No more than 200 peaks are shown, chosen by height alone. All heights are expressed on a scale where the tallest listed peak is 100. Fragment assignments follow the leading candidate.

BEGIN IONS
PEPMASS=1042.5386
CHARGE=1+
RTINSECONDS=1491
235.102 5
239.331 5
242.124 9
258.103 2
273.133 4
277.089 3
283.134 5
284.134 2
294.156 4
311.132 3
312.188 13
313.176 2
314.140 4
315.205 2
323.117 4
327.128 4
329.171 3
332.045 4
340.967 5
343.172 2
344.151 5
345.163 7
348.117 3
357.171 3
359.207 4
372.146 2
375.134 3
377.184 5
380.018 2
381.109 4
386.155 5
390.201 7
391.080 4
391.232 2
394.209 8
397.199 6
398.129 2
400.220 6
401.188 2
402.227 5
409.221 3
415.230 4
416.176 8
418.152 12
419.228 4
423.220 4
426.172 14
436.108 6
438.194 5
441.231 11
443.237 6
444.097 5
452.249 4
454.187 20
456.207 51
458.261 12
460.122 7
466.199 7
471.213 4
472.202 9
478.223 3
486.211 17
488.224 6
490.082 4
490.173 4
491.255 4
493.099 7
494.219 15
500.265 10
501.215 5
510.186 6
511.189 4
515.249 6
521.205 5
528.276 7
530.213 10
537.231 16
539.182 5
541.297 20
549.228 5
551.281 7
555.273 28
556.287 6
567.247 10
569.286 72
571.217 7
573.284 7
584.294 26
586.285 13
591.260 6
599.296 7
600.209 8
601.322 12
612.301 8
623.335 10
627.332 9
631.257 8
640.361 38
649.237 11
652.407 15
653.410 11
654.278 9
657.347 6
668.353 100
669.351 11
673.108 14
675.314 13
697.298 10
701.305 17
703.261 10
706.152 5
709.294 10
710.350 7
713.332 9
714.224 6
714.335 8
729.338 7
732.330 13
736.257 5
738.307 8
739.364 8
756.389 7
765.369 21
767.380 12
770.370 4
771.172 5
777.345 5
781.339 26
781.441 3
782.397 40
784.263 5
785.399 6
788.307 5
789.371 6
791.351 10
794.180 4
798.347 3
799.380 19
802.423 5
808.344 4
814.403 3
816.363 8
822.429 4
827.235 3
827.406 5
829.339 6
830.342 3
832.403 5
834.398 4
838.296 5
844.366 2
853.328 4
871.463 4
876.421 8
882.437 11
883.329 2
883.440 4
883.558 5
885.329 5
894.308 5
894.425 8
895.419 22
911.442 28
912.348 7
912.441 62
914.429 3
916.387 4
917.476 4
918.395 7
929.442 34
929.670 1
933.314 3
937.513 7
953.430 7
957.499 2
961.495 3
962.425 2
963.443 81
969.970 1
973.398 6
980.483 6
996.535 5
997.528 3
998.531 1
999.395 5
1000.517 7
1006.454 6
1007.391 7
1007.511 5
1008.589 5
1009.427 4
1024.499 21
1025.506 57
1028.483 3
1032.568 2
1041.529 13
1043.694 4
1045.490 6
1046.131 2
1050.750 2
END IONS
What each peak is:
y7 832.403
y8 +P 929.442
b3 +IPT 312.188
b4 +E 441.231
b5 +Q 569.286
b6 +V 668.353
b7 +N 782.397
b8 +E 911.442
y3-H2O 357.171
y5-H2O 584.294
y6-H2O 713.332
b4-H2O 423.220
b5-H2O 551.281
b7-NH3 765.369
b8-NH3 894.425
a5 541.297
a6 640.361
a8 883.440
precursor-NH3 1025.506
PTEQ internal 456.207
EQVN internal 471.213
PTEQV internal 555.273
b6 13C 669.351
y6-H2O 13C 714.335
Putative peptide: IPTEQVNEL
Probability correct: 0.99
Mods: none
Molecular formula: C45H75N11O17
Calculated monoisotopic mass: 1041.5342 Da
Precursor error: -2.8 ppm
Source protein: Transmembrane protein 106C (TMEM106C, Q9BVX2)
Protein positions: 60-68
Taxon: Homo sapiens

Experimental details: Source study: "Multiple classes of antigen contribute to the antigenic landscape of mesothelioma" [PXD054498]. Sample: Homo sapiens. Pleural effusion cells lysed; HLA class I complexes immunoprecipitated with W6/32 on Protein A resin, eluted with 10% acetic acid, filtered through a 5 kDa cutoff; Evosep One Whisper 20 SPD, timsTOF Pro 2 DDA with iRT peptides. The sample: material: pleural effusion cells; clinical group: epithelioid malignant pleural mesothelioma; extract: HLA class I peptides (W6/32 immunoprecipitation). There was no protease digestion in this experiment. Tandem mass spectra were obtained on Bruker Daltonics timsTOF series.